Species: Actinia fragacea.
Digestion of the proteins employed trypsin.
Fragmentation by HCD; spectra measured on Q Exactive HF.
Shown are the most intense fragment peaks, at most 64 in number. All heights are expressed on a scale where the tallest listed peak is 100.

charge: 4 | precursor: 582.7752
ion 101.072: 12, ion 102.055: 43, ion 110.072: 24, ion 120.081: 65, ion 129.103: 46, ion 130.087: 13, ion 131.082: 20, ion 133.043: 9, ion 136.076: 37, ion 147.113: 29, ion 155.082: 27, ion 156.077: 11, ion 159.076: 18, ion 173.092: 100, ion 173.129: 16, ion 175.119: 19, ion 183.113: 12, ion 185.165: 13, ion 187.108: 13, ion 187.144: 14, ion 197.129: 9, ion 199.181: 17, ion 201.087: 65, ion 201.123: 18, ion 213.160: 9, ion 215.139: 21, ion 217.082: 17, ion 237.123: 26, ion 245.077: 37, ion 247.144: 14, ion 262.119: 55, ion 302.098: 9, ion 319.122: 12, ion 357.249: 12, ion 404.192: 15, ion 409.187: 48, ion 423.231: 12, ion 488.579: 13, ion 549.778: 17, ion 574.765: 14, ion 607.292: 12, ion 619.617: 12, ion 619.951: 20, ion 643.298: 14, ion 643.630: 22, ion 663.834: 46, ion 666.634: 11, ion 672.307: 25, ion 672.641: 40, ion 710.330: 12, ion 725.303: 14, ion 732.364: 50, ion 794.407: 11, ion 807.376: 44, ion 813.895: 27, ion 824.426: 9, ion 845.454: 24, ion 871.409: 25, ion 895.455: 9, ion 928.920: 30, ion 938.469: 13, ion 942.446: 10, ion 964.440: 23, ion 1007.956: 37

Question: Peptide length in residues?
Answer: Peptide length = 19 residues.

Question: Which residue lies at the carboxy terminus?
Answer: Arginine (R).

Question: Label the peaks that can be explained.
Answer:
  175.119 y1
  942.446 y7
  549.778 y8²⁺
  607.292 y9²⁺
  663.834 y10²⁺
  732.364 y11²⁺
  488.579 y11³⁺
  813.895 y12²⁺
  871.409 y13²⁺
  928.920 y14²⁺
  619.617 y14³⁺
  964.440 y15²⁺
  643.298 y15³⁺
  1007.956 y16²⁺
  672.307 y16³⁺
  201.087 b2
  173.092 a2
  302.098 internal ADD
  102.055 imm(E)
  110.072 imm(H)
  133.043 imm(C(cam))
  136.076 imm(Y)
  619.951 y14³⁺+i
  643.630 y15³⁺+i
  672.641 y16³⁺+i

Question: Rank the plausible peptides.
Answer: AELSADDYHLDRPLYYAC[Carbamidomethyl]R
Probability correct: 0.99